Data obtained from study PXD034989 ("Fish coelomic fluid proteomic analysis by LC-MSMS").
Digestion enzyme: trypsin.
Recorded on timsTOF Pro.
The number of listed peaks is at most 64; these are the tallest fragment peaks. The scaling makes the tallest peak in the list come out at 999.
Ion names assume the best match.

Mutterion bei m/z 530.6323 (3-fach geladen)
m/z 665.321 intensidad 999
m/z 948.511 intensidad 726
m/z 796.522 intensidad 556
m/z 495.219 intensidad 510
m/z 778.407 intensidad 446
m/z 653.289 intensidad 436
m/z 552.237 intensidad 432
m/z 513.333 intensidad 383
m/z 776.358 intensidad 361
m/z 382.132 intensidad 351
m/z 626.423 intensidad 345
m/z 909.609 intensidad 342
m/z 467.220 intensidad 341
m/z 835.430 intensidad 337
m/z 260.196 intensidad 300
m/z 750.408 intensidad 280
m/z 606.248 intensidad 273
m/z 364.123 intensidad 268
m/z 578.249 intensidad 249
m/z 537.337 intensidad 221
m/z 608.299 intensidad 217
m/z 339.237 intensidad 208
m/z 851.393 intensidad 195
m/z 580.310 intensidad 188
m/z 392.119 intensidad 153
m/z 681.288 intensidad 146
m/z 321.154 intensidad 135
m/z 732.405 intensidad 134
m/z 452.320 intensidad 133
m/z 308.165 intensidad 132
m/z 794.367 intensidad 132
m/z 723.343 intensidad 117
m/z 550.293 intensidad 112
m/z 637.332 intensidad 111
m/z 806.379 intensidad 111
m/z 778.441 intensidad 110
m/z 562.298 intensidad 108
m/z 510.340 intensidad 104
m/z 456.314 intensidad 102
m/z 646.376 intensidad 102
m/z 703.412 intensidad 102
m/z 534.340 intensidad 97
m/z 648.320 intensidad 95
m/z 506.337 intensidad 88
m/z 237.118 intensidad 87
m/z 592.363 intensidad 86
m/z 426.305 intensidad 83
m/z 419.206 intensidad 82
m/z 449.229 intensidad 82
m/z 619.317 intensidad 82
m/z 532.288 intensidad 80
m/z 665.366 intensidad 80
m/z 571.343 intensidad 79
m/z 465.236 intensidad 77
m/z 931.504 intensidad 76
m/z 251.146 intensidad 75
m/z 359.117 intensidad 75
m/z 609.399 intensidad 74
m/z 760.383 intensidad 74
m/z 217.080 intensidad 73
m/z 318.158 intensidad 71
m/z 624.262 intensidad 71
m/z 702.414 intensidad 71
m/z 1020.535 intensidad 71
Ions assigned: y2 +IK at 260.196 | y4 +PV at 456.314 | y5 +G at 513.333 | y6 +L at 626.423 | y8 +GI at 796.522 | y9 +L at 909.609 | y13 2+ at 702.414 | b6 at 681.288 | b7 +L at 794.367 | b8 +G at 851.393 | y6-NH3 at 609.399 | b7-H2O at 776.358 | a6 at 653.289 | internal DEH-H2O at 364.123 | internal DEH at 382.132 | internal LDEH at 495.219
Best candidate: GELDEHLGILGPVIK
Posterior probability: 0.99
Elemental formula: C72H120N18O22 | Calculated monoisotopic mass: 1588.8825 Da | Mass error: -4.6 ppm | Bond coverage: 8 of 14 | Precursor neutral mass: 1588.875 Da